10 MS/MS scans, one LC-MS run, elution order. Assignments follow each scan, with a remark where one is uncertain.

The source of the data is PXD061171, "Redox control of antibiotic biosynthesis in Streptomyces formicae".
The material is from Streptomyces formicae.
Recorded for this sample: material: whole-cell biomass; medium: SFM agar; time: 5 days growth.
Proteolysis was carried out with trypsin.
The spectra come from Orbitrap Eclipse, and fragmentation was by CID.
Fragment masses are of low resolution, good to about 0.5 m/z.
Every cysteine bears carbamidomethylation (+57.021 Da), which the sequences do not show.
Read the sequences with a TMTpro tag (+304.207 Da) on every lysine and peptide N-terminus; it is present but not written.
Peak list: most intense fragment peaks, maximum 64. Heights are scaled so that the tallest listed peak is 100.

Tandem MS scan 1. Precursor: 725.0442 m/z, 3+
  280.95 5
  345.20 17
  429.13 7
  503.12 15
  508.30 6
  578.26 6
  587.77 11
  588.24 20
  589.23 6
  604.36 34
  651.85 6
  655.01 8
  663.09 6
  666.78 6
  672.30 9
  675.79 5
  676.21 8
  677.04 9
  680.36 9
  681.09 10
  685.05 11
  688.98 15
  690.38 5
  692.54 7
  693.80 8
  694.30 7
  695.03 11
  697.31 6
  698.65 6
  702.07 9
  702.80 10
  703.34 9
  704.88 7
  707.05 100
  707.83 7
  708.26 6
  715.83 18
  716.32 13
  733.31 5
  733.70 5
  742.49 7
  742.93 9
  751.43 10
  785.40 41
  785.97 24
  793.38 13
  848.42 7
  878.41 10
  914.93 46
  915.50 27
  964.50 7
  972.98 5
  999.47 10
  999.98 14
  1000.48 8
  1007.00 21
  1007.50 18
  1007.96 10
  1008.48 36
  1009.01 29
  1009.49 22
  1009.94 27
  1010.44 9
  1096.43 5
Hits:
1. IADEAVRDQGPEGADVAR: 99%
Modifications: only the fixed ones
Fragment assignments: 914.93 = b15^2+, 785.40 = y15^2+, 604.36 = b3, 588.24 = y6, 345.20 = y3, 999.98 = b17^2+, 793.38 = b12^2+, 587.77 = b8^2+, 878.41 = y17^2+, 999.47 = y10, 680.36 = b10^2+, 964.50 = b16^2+, 651.85 = b9^2+, 589.23 = y6 isotope, 733.31 = b4

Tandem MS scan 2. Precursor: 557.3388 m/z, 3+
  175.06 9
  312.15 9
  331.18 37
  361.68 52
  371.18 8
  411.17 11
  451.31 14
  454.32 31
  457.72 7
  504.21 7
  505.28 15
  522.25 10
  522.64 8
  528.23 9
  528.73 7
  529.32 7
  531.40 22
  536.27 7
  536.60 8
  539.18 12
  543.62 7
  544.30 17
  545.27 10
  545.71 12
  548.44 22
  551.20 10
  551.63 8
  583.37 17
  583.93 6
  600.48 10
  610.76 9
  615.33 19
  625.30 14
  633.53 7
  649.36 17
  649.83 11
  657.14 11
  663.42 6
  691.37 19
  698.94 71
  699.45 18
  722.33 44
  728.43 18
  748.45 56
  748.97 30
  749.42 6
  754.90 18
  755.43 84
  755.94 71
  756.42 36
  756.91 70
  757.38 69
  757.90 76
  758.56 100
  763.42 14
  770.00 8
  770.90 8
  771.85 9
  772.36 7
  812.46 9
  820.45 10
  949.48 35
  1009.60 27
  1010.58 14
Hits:
1. AERPAIIAGGGVVR: 99%
Modifications: only the fixed ones
Fragment assignments: 758.56 = b4, 698.94 = b12^2+, 748.45 = b13^2+, 331.18 = b3^2+, 1009.60 = y11, 615.33 = y7, 728.43 = y8, 649.36 = b11^2+, 544.30 = y6, 583.37 = y12^2+ or b9-H2O^2+, 505.28 = b2 or y11^2+, 1010.58 = y11 isotope, 175.06 = y1, 812.46 = b5-NH3, 528.23 = b7^2+, 551.63 = parent-H2O^3+, 633.53 = a3

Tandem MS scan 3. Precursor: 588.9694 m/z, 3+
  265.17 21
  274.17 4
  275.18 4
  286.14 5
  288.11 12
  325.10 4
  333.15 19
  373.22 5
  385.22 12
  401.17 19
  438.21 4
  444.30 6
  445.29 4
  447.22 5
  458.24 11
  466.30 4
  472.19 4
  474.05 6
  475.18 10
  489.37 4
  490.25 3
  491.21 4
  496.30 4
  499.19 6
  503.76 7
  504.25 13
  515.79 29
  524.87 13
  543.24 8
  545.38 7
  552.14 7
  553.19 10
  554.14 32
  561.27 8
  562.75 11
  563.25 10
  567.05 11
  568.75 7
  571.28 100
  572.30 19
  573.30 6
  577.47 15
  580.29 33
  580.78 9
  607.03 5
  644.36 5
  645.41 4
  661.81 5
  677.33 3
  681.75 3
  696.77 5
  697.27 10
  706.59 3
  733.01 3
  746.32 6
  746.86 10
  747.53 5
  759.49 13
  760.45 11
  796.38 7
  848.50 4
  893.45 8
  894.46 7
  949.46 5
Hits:
1. GEADTDIDAEAVVR: 90%
Modifications: only the fixed ones
Fragment assignments: 759.49 = y7, 504.25 = b7^2+, 697.27 = b11^2+, 893.45 = b6, 444.30 = y4, 373.22 = y3, 644.36 = y6, 274.17 = y2, 491.21 = b2, 677.33 = b4

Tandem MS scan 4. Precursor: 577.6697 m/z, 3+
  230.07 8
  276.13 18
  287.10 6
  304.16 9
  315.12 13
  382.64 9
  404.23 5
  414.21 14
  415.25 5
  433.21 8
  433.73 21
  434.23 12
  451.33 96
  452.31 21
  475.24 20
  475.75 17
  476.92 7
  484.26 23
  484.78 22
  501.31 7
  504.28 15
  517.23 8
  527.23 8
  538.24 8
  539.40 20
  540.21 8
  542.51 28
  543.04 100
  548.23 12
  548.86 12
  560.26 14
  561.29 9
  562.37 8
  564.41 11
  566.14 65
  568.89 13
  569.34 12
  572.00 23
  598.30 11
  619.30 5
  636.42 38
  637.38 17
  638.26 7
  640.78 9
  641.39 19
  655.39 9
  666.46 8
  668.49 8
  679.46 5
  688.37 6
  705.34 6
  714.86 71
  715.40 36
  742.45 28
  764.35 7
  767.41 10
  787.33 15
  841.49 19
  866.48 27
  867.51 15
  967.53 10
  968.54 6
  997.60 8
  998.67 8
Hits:
1. VSFEVTQGQK: 60%
2. VTFDVTQGQK: 35%
Different peptides fit this precursor.
Fragment assignments, taking the likeliest candidate: 451.33 = y1, 636.42 = y3, 866.48 = b5, 572.00 = parent-H2O^3+, 484.26 = b6^2+, 433.73 = b5^2+ or y5^2+, 452.31 = y1 isotope, 637.38 = y3 isotope, 867.51 = b5 isotope, 548.23 = b7^2+, 767.41 = b4, 967.53 = b6, 640.78 = b9^2+, 764.35 = y4, 968.54 = b6 isotope, 619.30 = y3-NH3, 404.23 = b1

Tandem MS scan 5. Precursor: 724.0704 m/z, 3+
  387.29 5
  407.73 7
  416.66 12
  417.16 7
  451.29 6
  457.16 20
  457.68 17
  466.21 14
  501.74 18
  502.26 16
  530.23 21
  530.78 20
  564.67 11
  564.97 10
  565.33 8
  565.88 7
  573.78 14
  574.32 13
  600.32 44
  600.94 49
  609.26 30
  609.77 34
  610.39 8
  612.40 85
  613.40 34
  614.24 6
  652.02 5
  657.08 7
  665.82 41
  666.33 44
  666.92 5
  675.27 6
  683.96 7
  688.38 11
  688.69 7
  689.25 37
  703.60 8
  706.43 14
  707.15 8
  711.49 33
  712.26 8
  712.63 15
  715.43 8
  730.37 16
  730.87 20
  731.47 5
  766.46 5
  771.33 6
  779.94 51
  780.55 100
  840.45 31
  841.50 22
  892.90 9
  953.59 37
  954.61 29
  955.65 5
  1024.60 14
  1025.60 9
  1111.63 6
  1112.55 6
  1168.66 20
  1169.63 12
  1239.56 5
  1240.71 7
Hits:
1. MTHASVAGSALEVPGALVR: 99%
Modifications: only the fixed ones
Fragment assignments: 612.40 = y6, 779.94 = b13^2+, 600.32 = b10-H2O^2+, 666.33 = b11^2+, 953.59 = y9, 609.77 = b10^2+, 613.40 = y6 isotope, 711.49 = y7, 840.45 = y8, 530.23 = b8^2+, 1168.66 = y12, 730.87 = b12^2+, 501.74 = b7^2+, 1024.60 = y10, 466.21 = b6^2+, 573.78 = b9^2+, 416.66 = b5^2+, 1169.63 = y12 isotope, 564.97 = b9-H2O^2+, 1025.60 = y10 isotope, 892.90 = b16^2+, 1111.63 = y11, 387.29 = y3

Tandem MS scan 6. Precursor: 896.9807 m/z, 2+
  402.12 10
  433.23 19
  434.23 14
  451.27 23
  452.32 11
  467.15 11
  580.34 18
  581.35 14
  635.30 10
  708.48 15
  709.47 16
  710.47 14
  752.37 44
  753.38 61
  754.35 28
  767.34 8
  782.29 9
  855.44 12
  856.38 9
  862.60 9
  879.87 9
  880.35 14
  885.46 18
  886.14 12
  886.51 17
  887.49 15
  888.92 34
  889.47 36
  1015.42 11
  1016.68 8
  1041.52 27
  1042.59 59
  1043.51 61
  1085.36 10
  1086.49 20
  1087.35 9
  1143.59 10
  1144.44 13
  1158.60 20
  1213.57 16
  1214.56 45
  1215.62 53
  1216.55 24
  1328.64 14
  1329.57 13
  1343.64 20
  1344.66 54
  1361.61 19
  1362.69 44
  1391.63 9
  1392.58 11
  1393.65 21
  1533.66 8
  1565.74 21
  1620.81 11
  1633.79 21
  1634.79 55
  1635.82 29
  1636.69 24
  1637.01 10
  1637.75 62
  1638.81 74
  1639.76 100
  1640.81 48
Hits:
1. QGFDWFQEK: 90%
Modifications: only the fixed ones
Fragment assignments: 752.37 = b4, 888.92 = parent-NH3^2+, 1041.52 = y5, 451.27 = y1, 1343.64 = y8-NH3, 433.23 = b1, 580.34 = y2, 1213.57 = b7, 708.48 = y3, 855.44 = y4, 1085.36 = b6

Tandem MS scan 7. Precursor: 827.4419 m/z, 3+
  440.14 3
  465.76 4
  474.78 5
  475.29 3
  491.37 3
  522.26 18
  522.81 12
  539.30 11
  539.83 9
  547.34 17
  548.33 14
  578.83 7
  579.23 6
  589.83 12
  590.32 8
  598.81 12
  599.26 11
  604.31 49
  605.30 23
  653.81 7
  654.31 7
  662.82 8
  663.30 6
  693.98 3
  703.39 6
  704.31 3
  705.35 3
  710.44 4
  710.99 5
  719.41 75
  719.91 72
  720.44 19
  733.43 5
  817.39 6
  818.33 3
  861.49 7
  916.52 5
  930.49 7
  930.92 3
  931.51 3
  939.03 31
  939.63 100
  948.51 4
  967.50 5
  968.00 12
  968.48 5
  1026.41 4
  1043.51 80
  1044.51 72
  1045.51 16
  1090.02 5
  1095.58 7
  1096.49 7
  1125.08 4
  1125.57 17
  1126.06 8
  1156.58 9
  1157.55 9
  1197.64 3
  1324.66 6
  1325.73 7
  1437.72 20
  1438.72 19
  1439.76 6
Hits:
1. SVLEQSFTQLPENVGPFAGR: 99%
Modifications: only the fixed ones
Fragment assignments: 1043.51 = y10, 719.41 = b10^2+, 604.31 = y6, 939.03 = y17^2+ or b14^2+, 605.30 = y6 isotope, 1437.72 = b10, 1438.72 = b10 isotope, 522.26 = y10^2+, 547.34 = y5, 1125.57 = b18^2+, 598.81 = b8^2+, 968.00 = b15^2+, 1156.58 = y11, 662.82 = b9^2+, 861.49 = b5, 578.83 = y11^2+, 1095.58 = b7, 703.39 = y7, 1324.66 = b9, 817.39 = y8, 733.43 = b4, 948.51 = b6, 710.44 = b10-H2O^2+, 491.37 = b2, 818.33 = y8 isotope, 704.31 = y7 isotope

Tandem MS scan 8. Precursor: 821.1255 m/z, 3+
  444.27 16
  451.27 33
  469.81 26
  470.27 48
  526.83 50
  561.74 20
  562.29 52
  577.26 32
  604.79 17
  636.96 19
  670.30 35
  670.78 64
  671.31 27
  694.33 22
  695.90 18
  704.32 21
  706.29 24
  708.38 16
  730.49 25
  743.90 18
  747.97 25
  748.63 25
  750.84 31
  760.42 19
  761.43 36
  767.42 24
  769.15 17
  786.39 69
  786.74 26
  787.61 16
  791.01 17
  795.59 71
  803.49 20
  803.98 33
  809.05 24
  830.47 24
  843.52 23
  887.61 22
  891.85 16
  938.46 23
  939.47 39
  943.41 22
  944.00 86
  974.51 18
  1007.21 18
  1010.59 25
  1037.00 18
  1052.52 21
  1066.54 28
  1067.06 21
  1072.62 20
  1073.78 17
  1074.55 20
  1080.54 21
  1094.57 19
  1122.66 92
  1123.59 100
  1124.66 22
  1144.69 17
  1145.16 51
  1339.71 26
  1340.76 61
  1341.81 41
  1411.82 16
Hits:
1. GEYAGGVIAPGIEISVEALGVR: 90%
Modifications: only the fixed ones
Fragment assignments: 1122.66 = b9, 670.78 = y13^2+, 1066.54 = b19^2+, 1339.71 = y13, 706.29 = y14^2+, 830.47 = y8, 938.46 = b7, 943.41 = y9, 1072.62 = y10, 1094.57 = b20^2+ or a9, 974.51 = b17^2+, 1073.78 = y10 isotope, 444.27 = y4

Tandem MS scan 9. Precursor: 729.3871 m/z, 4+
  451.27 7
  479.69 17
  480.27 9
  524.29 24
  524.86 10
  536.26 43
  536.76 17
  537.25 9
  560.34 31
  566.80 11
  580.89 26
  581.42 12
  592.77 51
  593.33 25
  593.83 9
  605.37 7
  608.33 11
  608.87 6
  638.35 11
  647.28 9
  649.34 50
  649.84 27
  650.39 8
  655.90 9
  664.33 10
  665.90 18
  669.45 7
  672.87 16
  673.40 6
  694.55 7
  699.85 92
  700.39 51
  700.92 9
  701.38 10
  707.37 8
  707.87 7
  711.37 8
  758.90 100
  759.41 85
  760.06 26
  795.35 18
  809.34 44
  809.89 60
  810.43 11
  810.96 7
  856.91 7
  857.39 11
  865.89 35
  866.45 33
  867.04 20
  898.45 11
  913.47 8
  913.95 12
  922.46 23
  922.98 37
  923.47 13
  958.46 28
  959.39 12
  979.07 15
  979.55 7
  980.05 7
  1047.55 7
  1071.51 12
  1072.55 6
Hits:
1. TEEMYILLTGEGEALLNGAPHPVR: 90%
Modifications: only the fixed ones
Fragment assignments: 758.90 = y15^2+, 809.89 = y16^2+, 922.98 = y18^2+, 865.89 = y17^2+, 958.46 = b5, 665.90 = y13^2+, 795.35 = b4, 979.07 = y19^2+, 1071.51 = b6, 959.39 = b5 isotope, 664.33 = b3, 856.91 = y17-H2O^2+, 605.37 = y5, 1072.55 = b6 isotope

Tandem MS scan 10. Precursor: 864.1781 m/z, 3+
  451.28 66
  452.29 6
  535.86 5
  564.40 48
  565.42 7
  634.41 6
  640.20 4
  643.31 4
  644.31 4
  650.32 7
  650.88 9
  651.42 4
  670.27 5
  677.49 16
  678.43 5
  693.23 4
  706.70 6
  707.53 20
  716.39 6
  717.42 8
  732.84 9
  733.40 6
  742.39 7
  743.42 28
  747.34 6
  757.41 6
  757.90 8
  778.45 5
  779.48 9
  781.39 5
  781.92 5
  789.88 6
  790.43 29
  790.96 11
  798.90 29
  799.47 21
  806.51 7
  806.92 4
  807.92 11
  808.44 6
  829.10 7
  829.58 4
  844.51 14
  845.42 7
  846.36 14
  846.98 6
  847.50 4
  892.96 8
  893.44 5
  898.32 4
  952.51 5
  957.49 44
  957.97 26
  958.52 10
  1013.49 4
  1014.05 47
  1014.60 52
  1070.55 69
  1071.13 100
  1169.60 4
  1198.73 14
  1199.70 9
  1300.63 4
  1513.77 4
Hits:
1. LDTPILLQGEETLGELIK: 99%
Modifications: only the fixed ones
Fragment assignments: 1070.55 = b17^2+, 451.28 = y1, 564.40 = y2, 1014.05 = b16^2+, 798.90 = b12-H2O^2+, 957.97 = b15^2+, 677.49 = y3, 844.51 = b5, 1198.73 = b8, 807.92 = b12^2+, 1199.70 = b8 isotope, 892.96 = b14^2+, 806.51 = y4, 565.42 = y2 isotope, 845.42 = b5 isotope, 634.41 = b3, 757.41 = b11^2+, 452.29 = y1 isotope, 678.43 = y3 isotope, 1513.77 = b11